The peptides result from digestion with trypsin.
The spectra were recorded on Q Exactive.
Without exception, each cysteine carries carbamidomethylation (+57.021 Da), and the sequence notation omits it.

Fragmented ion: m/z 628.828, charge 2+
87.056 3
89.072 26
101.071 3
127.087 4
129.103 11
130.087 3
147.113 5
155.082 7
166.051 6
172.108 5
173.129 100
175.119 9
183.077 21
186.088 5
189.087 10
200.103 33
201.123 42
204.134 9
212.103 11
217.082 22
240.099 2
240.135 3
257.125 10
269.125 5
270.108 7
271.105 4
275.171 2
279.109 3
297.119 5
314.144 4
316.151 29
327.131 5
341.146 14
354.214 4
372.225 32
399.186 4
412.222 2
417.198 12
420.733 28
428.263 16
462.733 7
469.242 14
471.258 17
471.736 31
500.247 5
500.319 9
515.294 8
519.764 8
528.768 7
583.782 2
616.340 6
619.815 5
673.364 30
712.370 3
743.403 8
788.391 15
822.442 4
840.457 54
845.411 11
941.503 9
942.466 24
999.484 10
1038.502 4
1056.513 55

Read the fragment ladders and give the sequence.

The neutral mass calculated from the precursor m/z 628.828 and charge 2+ is 1255.641 Da.

Series: y; read from: C-terminus; start: water plus a proton (19.018):
y1 147.113: +128.095 = K
y2 204.134: +57.021 = G
y3 275.171: +71.037 = A
y4 372.225: +97.054 = P
y5 500.319: +128.094 = K
y7 743.403: +243.084 = perhaps D + Q, or E + N, or G + W (order unknown)
y8 840.457: +97.054 = P
y9 941.503: +101.046 = T
Last y ion to whole peptide (MH+): 315.15 = residues not identified by this step

Reading the b ions from the N-terminus, with a proton (1.007) as the start:
b2 201.123: +200.116 = perhaps L/I + S, or T + V (order unknown)
b3 316.151: +115.028 = D
b4 417.198: +101.047 = T

Putting the steps together: <gap 200.116>DTP<gap 243.084>KPAGK. This is not a full sequence.

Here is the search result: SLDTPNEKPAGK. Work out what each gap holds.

200.116 = SL (calculated 200.116)
243.084 = NE (calculated 243.086)
Whole peptide: calculated 1255.641 Da, measured 1255.641.

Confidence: firm, 99%
Assignments: 147.113 is y1; 204.134 is y2; 275.171 is y3; 372.225 is y4; 500.319 is y5; 743.403 is y7; 840.457 is y8; 420.733 is y8++; 941.503 is y9; 471.258 is y9++; 528.768 is y10++; 201.123 is b2; 316.151 is b3; 417.198 is b4; 129.103 is y1-H2O; 130.087 is y1-NH3; 354.214 is y4-H2O; 822.442 is y8-H2O; 412.222 is y8-NH3++; 519.764 is y10-H2O++; 399.186 is b4-H2O; 173.129 is a2; 189.087 is internal DT-CO; 212.103 is internal PN; 217.082 is internal DT; 341.146 is internal PNE; 469.242 is internal PNEK; 87.056 is immonium N